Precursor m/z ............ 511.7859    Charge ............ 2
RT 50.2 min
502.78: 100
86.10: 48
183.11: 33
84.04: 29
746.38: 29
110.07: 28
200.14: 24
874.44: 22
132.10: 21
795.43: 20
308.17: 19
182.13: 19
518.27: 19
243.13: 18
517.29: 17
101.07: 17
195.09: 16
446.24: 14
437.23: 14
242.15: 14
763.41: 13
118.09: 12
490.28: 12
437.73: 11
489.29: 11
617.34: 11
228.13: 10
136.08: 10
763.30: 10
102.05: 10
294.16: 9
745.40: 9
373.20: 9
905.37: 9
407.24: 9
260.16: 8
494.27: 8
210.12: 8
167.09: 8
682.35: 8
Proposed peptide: QVLGHVEQL, probability 0.99
Modified residues: none; Formula: C45H75N13O14; Monoisotopic mass: 1021.5556 Da; Precursor error: +1.6 ppm; Intensity explained: 83%; Cleavages seen: 4 of 8; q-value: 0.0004; Organism: Homo sapiens; Precursor neutral mass: 1021.557 Da
Peaks accounted for: 132.10 [y1 +L] | 260.16 [y2 +Q] | 682.35 [y6] | 795.43 [y7 +L] | 228.13 [b2 +QV] | 763.41 [b7] | 446.24 [b8²⁺ +Q] | 242.15 [y2-H2O] | 243.13 [y2-NH3] | 210.12 [b2-H2O] | 517.29 [b5-H2O] | 518.27 [b5-NH3] | 617.34 [b6-NH3] | 745.40 [b7-H2O] | 746.38 [b7-NH3] | 373.20 [b7-H2O²⁺] | 874.44 [b8-NH3] | 437.23 [b8-H2O²⁺] | 437.73 [b8-NH3²⁺] | 101.07 [a1] | 200.14 [a2] | 502.78 [precursor-H2O²⁺] | 167.09 [int. GH-CO] | 195.09 [int. GH] | 294.16 [int. GHV] | 308.17 [int. LGH] | 407.24 [int. VLGH] | 84.04 [Imm-E-H2O] | 86.10 [Imm-L/I] | 102.05 [Imm-E] | 110.07 [Imm-H]

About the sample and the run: Sample: Homo sapiens. Sample conditions: run type: fraction series; strain: SK-N-MC expressing HLA-A*02:01; material: cells; health: Ewing sarcoma; treatment: interferon gamma; dose: 100 IU/mL; time: 24 h; extract: HLA class I peptides (bb7.2 immunoprecipitation); fraction: 8. Take into account that no protease digestion was applied to these peptides. Instrument: Orbitrap Fusion; fragmentation: HCD.